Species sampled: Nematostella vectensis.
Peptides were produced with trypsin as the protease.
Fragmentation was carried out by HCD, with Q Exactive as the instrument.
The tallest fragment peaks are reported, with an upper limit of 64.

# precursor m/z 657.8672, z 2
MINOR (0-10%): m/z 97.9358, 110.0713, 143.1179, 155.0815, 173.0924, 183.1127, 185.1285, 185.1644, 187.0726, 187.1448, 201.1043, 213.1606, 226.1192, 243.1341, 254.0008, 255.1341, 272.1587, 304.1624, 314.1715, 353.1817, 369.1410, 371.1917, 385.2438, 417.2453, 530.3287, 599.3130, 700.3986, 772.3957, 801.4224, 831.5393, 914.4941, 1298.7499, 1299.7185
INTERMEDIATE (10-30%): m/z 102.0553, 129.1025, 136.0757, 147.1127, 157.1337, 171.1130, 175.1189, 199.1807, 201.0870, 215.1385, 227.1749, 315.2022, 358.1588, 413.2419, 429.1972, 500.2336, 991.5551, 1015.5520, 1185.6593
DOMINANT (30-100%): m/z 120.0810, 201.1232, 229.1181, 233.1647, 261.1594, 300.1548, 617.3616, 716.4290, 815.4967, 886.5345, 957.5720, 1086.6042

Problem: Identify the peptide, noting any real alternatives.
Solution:
- DLEAAVVSLLER [firm, 99%]

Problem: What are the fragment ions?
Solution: y1 = 175.1189, y2 = 304.1624, y3 = 417.2453, y4 = 530.3287, y5 = 617.3616, y6 = 716.4290, y7 = 815.4967, y8 = 886.5345, y9 = 957.5720, y10 = 1086.6042, b2 = 229.1181, b3 = 358.1588, b4 = 429.1972, b5 = 500.2336, a2 = 201.1232, int(AV-CO) = 143.1179, int(AV) = 171.1130, int(EA-CO) = 173.0924, int(LL-CO) = 199.1807, int(EA) = 201.0870, int(LE-CO) = 215.1385, int(LL) = 227.1749, int(LE) = 243.1341, int(LEA) = 314.1715, int(EAAV) = 371.1917, imm E = 102.0553

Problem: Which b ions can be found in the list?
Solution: b2, b3, b4 and b5.